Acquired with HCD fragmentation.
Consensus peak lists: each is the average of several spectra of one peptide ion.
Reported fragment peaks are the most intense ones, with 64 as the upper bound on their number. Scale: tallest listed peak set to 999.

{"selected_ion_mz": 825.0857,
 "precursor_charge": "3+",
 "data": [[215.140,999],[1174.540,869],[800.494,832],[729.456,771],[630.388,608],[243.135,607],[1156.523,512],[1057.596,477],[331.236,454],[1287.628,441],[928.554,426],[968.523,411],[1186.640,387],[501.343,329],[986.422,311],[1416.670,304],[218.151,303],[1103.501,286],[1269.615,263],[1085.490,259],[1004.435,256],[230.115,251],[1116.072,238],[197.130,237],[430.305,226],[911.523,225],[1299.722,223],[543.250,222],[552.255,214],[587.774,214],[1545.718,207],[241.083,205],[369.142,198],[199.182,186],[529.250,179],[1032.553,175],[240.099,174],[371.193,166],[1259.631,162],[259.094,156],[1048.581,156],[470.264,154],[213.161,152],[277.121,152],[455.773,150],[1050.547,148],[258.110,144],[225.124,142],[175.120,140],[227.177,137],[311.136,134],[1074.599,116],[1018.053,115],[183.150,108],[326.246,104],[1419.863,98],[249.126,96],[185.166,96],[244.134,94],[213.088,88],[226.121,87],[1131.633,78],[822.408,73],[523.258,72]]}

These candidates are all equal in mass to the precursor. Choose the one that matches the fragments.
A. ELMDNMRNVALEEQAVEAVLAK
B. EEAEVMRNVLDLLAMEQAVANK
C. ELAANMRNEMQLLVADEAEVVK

Choose A, ELMDNMRNVALEEQAVEAVLAK.

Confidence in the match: firm, 99%
What each peak is: internal-VL-CO 185.17, internal-VL 213.16, a2 215.14, y2 218.15, b2-H2O 225.12, internal-EQ-CO 230.12, internal-EQ-H2O 240.10, internal-EE-H2O 241.08, b2 243.14, b2 M+1 244.13, internal-EQ 258.11, internal-EE 259.09, y3 331.24, internal-AVEA 371.19, y4 430.31, y9-H2O++ 455.77, y5 501.34, b9-H2O++ 543.25, b9++ 552.26, b10++ 587.77, y6 630.39, y7 729.46, y8 800.49, y9-NH3 911.52, y9 928.55, b8-H2O 986.42, b8 1004.44, y19++ 1050.55, y10 1057.60, b9-H2O 1085.49, b9 1103.50, y20++ 1116.07, b10-H2O 1156.52, b10 1174.54, y11 1186.64, a11 1259.63, b11-H2O 1269.62, b11 1287.63, y12 1299.72, b12 1416.67, b13 1545.72